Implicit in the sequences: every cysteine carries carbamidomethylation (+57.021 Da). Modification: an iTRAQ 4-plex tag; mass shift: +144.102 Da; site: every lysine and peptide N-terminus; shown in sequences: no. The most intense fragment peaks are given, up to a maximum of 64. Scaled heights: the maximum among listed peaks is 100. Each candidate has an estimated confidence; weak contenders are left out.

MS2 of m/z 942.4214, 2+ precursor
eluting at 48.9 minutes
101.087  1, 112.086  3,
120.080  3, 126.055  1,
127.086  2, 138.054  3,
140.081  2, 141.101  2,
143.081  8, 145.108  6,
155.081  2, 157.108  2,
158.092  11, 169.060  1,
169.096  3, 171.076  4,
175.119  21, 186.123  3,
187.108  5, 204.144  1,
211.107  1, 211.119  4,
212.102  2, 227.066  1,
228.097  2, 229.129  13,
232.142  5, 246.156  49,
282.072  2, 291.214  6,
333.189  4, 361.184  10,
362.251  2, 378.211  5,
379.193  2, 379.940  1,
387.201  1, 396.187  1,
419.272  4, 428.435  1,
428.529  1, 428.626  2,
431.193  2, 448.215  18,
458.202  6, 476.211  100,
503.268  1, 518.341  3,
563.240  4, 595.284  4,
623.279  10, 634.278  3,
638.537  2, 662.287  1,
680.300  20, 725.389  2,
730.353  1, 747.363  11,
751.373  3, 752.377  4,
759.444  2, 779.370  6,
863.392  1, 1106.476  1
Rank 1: SEDFGVNEDLADSDAR
Certainty: secure
Molecular formula: C74[13C]3H118N21[15N]O33
Theoretical neutral mass: 1882.8303 Da
Bonds covered: 12 of 15
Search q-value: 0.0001
Organism: Homo sapiens
Precursor neutral mass: 1882.828 Da
Order not shown by the fragments: N7-D9, S13-D14
Peak identities:
101.087  1 "?", 112.086  3 "imm. R-NH3",
120.080  3 "imm. F", 126.055  1 "?",
127.086  2 "?", 138.054  3 "?",
140.081  2 "?", 141.101  2 "?",
143.081  8 "?", 145.108  6 "cleaved tag",
155.081  2 "?", 157.108  2 "y1-H2O+",
158.092  11 "y1-NH3+", 169.060  1 "?",
169.096  3 "?", 171.076  4 "?",
175.119  21 "y1+", 186.123  3 "?",
187.108  5 "?", 204.144  1 "a1+",
211.107  1 "?", 211.119  4 "?",
212.102  2 "?", 227.066  1 "?",
228.097  2 "?", 229.129  13 "y2-NH3+",
232.142  5 "b1+", 246.156  49 "y2+",
282.072  2 "?", 291.214  6 "?",
333.189  4 "a2+", 361.184  10 "b2+",
362.251  2 "?", 378.211  5 "?",
379.193  2 "?", 379.940  1 "?",
387.201  1 "?", 396.187  1 "?",
419.272  4 "?", 428.435  1 "?",
428.529  1 "?", 428.626  2 "?",
431.193  2 "y4-NH3+", 448.215  18 "y4+",
458.202  6 "b3-H2O+", 476.211  100 "b3+",
503.268  1 "?", 518.341  3 "?",
563.240  4 "y5+", 595.284  4 "a4+",
623.279  10 "b4+", 634.278  3 "y6+",
638.537  2 "?", 662.287  1 "b5-H2O+",
680.300  20 "b5+", 725.389  2 "?",
730.353  1 "?", 747.363  11 "y7+",
751.373  3 "a6+", 752.377  4 "?",
759.444  2 "?", 779.370  6 "b6+",
863.392  1 "?", 1106.476  1 "?"

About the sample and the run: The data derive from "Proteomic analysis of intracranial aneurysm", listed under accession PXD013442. Sample: Homo sapiens. The sample: material: brain vessel tissue; groups in itraq mix: control and three intracranial aneurysm subgroups (pooled). Cleavage enzyme: trypsin. Spectra were acquired by HCD fragmentation; the instrument was LTQ Orbitrap.